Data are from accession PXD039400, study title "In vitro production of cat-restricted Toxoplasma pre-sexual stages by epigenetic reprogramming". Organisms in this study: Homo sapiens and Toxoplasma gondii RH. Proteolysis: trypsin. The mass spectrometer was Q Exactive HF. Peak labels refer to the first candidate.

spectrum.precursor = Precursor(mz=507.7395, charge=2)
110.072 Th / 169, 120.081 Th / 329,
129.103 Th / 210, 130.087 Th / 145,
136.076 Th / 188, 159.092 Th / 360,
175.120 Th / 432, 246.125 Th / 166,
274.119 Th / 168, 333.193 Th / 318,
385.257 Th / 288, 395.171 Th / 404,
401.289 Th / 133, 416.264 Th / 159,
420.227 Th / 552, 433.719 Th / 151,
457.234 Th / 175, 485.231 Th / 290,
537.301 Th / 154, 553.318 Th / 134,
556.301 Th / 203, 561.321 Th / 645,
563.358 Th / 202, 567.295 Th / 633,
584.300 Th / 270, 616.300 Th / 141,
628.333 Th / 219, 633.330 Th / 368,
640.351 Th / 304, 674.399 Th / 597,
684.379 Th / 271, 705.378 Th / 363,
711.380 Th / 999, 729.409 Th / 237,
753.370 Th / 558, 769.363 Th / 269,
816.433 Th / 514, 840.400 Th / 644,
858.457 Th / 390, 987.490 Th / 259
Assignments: {"333.193": "y(2)", "420.227": "y(3)", "567.295": "y(4)", "753.370": "y(5)", "840.400": "y(6)", "129.103": "y(1)-18", "130.087": "y(1)-17", "120.081": "imm F", "159.092": "imm W"}
Interpretation: SSSWFSWK, probability 0.99
Elemental formula: C49H63N11O13
Calculated monoisotopic mass: 1013.4607 Da
Precursor mass error: +3.7 ppm
Intensity explained: 29%
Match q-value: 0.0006
Protein's organism: Toxoplasma gondii
Neutral mass: 1013.464 Da
Stretches of unproven order: W7-K8